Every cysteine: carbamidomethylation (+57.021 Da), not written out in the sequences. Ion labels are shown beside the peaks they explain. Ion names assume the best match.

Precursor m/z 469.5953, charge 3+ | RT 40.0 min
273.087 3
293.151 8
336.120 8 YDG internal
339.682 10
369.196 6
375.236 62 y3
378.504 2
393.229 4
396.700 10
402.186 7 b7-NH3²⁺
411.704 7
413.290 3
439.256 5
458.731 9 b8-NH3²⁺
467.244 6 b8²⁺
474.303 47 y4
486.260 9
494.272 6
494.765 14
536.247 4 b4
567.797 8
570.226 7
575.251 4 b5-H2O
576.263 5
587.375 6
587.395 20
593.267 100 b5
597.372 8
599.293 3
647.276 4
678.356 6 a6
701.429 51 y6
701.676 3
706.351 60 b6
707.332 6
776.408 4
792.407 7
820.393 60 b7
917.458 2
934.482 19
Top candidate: TRYDGINLVTVR 0.99
Modifications: none
Formula: C61H103N19O19
Calculated monoisotopic mass: 1405.7678 Da
Precursor error: -2.6 ppm
Matched intensity: 69%
Bonds covered: 6 of 11
Protein match: Isopropylmalate dehydrogenase-like domain-containing protein (CHLRE_02g143250v5, A0A2K3E3Z0)
Observed mass: 1405.764 Da
Order taken from the database: T1-D4, T10-R12

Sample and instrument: The protein sample was treated with trypsin for digestion. Measured on Q Exactive.